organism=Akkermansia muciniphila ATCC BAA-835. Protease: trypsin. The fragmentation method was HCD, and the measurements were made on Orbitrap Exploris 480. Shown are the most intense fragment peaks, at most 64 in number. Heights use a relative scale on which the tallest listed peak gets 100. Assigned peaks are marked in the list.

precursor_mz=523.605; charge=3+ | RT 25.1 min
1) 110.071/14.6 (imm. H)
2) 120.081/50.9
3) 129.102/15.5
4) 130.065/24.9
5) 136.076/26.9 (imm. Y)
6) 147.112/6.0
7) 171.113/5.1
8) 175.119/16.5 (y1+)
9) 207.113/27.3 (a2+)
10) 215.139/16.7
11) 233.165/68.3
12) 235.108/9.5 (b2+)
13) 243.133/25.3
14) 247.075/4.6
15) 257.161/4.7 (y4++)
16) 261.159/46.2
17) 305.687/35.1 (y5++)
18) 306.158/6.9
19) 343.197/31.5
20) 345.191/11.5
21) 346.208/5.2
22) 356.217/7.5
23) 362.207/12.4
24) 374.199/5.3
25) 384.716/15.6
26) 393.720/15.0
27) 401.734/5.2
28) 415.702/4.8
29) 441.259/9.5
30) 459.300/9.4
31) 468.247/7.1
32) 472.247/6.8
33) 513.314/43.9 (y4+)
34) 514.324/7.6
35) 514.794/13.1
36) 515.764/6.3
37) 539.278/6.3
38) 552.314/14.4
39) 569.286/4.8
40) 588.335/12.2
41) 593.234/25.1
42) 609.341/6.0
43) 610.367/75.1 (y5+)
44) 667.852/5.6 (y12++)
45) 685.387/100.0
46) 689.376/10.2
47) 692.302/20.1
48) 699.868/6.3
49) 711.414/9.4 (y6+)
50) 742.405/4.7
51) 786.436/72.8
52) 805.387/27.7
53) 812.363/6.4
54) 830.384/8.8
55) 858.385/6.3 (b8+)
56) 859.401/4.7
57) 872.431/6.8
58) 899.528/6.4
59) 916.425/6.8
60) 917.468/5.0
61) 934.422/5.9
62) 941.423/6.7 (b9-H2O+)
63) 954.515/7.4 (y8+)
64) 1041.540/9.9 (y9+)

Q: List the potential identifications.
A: AYVGHSGWTPPQLR (0.99)
Looks chimeric with: FLTPELQAK (2+, m/z 523.80): y1+ 147.112, b2+ 261.159, y3+ 346.208, b3+ 362.207, y5+ 588.335, y6+ 685.387, y7+ 786.436